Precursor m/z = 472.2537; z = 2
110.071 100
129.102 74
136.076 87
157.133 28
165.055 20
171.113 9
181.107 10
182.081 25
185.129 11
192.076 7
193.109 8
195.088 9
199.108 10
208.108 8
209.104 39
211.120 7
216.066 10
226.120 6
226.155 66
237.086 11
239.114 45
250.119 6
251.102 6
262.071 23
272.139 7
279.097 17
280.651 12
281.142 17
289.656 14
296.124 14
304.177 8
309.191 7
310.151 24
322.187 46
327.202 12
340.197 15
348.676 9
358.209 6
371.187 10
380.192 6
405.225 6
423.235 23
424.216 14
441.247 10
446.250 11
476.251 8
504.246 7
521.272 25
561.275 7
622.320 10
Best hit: IAHTPKNY (high)
Chemical formula: C43H66N12O12 | Precursor mass error: +0.6 ppm | Share of listed intensity explained: 71% | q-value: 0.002 | Neutral mass: 942.493 Da | Stretches of unproven order: I1-A2
Ion assignments: 110.071 Imm-H | 136.076 Imm-Y | 157.133 a2 | 171.113 TP-CO internal | 181.107 AH-CO internal | 182.081 y1 | 185.129 b2 | 199.108 TP internal | 209.104 AH internal | 211.120 HT-CO internal | 226.155 PK internal | 239.114 HT internal | 279.097 y2-NH3 | 296.124 y2 | 304.177 b3-H2O | 309.191 TPK-H2O internal | 310.151 AHT internal | 322.187 b3 | 327.202 TPK internal | 340.197 PKN internal | 371.187 y6-H2O++ | 380.192 y6++ | 405.225 b4-H2O | 423.235 b4 | 424.216 y3 | 441.247 TPKN internal | 504.246 y4-NH3 | 521.272 y4 | 622.320 y5

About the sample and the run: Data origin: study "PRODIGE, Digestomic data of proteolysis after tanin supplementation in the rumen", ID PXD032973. The specimen is from Medicago x varia. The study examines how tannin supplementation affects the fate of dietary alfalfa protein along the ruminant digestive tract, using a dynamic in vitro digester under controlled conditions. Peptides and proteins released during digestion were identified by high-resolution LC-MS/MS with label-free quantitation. Peptides from in vitro digestion extracted as in published meat-digestion protocol; identification by high-resolution LC-MS/MS (LTQ Orbitrap Velos, Q Exactive HF), label-free quantitation of peptidomic and proteomic data. These peptides were analyzed without prior protease digestion.